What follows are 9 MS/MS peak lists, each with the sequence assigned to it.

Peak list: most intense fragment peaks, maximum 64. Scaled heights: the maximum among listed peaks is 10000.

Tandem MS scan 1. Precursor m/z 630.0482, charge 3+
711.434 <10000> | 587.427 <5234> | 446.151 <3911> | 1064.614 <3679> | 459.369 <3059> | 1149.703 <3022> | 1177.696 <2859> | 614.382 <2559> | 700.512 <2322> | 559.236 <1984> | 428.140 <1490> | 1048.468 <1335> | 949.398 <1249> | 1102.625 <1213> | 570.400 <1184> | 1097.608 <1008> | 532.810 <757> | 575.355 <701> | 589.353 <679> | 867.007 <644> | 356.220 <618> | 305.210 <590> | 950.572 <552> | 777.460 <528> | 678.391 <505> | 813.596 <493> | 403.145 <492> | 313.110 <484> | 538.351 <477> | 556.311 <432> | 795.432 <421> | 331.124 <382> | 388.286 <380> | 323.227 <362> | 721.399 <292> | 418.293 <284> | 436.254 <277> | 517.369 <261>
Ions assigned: 614.38 is y2 +YK[TMTpro] | 711.43 is y3 +P | 356.22 is y3 2+ | 950.57 is b6 | 1064.61 is b7 +N | 532.81 is b7 2+ | 1177.70 is b8 +L | 589.35 is b8 2+ | 777.46 is b4-NH3 | 1149.70 is a8
Shortlist:
1) [TMTpro]-RSVFVGNLPYK[TMTpro] (prob. 0.90)

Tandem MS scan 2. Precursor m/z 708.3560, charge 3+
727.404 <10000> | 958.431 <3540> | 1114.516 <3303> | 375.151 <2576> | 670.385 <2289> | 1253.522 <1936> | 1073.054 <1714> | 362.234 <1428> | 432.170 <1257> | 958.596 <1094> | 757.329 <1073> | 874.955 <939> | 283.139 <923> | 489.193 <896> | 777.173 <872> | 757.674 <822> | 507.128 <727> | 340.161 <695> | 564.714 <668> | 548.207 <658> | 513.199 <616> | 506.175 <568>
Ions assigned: 375.15 is y4 | 432.17 is y5 +G | 489.19 is y6 +G | 958.43 is y12 | 1114.52 is y14 +GV | 362.23 is b1 +[TMTpro]-G | 670.39 is b5 | 727.40 is b6 +G | 874.96 is b20 2+ | 283.14 is internal PGGA | 340.16 is internal PGGAG
Shortlist:
1) [TMTpro]-GPGPGGPGGAGVARGGAGGGPSGD (prob. 0.90)

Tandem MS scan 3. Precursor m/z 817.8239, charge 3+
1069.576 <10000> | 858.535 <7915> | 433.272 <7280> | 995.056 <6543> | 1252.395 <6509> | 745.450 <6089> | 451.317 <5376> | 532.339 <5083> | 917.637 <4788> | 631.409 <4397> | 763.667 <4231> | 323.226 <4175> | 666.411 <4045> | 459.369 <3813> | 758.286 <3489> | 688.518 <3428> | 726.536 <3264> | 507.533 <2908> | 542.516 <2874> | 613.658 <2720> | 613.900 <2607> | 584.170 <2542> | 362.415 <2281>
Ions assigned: 451.32 is y1 +K[TMTpro] | 666.41 is y3 +SQ | 433.27 is b1 +[TMTpro]-Q | 532.34 is b2 +V | 631.41 is b3 +V | 745.45 is b4 +N | 858.54 is b5 +I
Shortlist:
1) [TMTpro]-QVVNIPSFIVRLDSQK[TMTpro] (prob. 0.90)

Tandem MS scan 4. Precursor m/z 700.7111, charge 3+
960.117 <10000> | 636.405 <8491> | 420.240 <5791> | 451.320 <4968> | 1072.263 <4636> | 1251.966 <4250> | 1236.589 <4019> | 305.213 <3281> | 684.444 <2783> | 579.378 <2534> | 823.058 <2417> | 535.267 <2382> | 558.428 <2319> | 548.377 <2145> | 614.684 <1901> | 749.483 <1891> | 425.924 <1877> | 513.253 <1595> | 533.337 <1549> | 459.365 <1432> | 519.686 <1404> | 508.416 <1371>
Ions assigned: 451.32 is y1 +K[TMTpro] | 579.38 is y2 +Q | 636.41 is y3 +G | 749.48 is y4 +L | 420.24 is b1 +[TMTpro]-D | 535.27 is b2 +D | 305.21 is tag ion
Shortlist:
1) [TMTpro]-DDRAESQASSLGQK[TMTpro] (prob. 0.90)

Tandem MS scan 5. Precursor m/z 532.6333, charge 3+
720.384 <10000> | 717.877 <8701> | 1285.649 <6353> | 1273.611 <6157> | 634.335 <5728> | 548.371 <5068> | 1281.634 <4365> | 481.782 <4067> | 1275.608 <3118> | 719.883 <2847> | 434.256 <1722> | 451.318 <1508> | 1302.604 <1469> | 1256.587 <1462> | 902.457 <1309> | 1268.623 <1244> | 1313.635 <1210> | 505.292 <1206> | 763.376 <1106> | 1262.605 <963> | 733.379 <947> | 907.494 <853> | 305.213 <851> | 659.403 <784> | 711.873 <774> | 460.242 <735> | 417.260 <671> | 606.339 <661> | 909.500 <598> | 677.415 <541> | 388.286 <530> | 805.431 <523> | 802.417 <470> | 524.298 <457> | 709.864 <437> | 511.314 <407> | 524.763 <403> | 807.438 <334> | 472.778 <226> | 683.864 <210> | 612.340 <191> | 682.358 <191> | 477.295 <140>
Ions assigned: 451.32 is y1 +K[TMTpro] | 548.37 is y2 +P | 677.42 is y3 +E | 417.26 is y4 2+ +R | 481.78 is y5 2+ +E | 434.26 is b1 +[TMTpro]-E | 505.29 is b2 +A | 634.34 is b3 +E | 763.38 is b4 +E | 460.24 is b5 2+ +R | 524.76 is b6 2+ +E | 659.40 is y3-H2O | 472.78 is y5-H2O 2+ | 902.46 is b5-NH3 | 477.30 is a2 | 606.34 is a3 | 305.21 is tag ion
Shortlist:
1) [TMTpro]-EAEEREPK[TMTpro] (prob. 0.99)

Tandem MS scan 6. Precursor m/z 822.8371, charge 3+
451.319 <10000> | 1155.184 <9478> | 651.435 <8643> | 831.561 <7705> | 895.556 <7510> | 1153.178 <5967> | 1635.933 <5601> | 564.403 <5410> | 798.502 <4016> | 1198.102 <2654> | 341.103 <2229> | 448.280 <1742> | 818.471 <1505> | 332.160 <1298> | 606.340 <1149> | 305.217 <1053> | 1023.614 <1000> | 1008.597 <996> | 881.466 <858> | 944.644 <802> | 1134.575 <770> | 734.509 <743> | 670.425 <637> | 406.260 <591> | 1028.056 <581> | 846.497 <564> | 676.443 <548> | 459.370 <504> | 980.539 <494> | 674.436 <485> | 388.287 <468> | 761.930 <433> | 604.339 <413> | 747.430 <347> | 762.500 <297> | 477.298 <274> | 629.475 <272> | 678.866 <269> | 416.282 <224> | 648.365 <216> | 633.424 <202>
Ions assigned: 451.32 is y1 +K[TMTpro] | 564.40 is y2 +L | 734.51 is y4 +GL | 831.56 is y5 +P | 416.28 is y5 2+ | 944.64 is y6 +L | 406.26 is b1 +[TMTpro]-T | 477.30 is b2 +A | 606.34 is b3 +E | 881.47 is b5 +FQ | 980.54 is b6 +V | 604.34 is b8 2+ +AR | 761.93 is b11 2+ +TTL | 1635.93 is b12 +L | 818.47 is b12 2+ | 1008.60 is b16 2+ | 305.22 is tag ion
Shortlist:
1) [TMTpro]-TAEFQVARTTLLPGLLK[TMTpro] (prob. 0.99)

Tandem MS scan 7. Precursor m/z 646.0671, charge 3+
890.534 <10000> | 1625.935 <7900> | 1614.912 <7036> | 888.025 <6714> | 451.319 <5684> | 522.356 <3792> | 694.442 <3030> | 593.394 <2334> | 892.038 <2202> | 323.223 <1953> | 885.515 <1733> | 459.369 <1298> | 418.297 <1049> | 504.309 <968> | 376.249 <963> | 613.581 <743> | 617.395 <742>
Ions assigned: 451.32 is y1 +K[TMTpro] | 522.36 is y2 +A | 593.39 is y3 +A | 694.44 is y4 +T | 376.25 is b1 +[TMTpro]-A | 504.31 is b2 +Q | 617.40 is b3 +L | 885.52 is b5-NH3
Shortlist:
1) [TMTpro]-AQLRELNITAAK[TMTpro] (prob. 0.99)

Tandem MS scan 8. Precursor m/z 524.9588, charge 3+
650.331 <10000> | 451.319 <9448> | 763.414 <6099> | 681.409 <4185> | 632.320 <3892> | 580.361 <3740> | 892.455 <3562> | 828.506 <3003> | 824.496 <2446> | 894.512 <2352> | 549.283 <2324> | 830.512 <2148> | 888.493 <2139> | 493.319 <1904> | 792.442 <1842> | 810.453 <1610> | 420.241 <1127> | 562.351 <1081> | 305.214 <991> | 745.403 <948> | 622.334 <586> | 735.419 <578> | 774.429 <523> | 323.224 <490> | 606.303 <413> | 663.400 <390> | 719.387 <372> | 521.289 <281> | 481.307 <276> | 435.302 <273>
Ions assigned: 451.32 is y1 +K[TMTpro] | 580.36 is y2 +E | 681.41 is y3 +T | 810.45 is y4 +E | 420.24 is b1 +[TMTpro]-D | 549.28 is b2 +E | 650.33 is b3 +T | 763.41 is b4 +L | 892.46 is b5 +E | 562.35 is y2-H2O | 663.40 is y3-H2O | 792.44 is y4-H2O | 632.32 is b3-H2O | 745.40 is b4-H2O | 521.29 is a2 | 622.33 is a3 | 735.42 is a4 | 305.21 is tag ion
Shortlist:
1) [TMTpro]-DETLETEK[TMTpro] (prob. 0.99)

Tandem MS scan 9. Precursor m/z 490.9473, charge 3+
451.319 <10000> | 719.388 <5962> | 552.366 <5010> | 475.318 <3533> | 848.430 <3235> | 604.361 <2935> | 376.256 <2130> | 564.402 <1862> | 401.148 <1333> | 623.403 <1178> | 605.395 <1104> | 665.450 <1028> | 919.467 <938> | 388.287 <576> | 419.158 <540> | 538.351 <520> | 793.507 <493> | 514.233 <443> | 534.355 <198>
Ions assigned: 451.32 is y1 +K[TMTpro] | 552.37 is y2 +T | 623.40 is y3 +A | 475.32 is b2 +[TMTpro]-AV | 604.36 is b3 +E | 719.39 is b4 +D | 848.43 is b5 +E | 919.47 is b6 +A | 534.36 is y2-H2O | 605.40 is y3-H2O
Shortlist:
1) [TMTpro]-AVEDEATK[TMTpro] (prob. 0.99)

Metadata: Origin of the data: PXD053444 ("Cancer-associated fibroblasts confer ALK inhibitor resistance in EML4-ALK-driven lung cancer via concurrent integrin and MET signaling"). Species sampled: Homo sapiens. Digest: trypsin. The instrument was Q Exactive.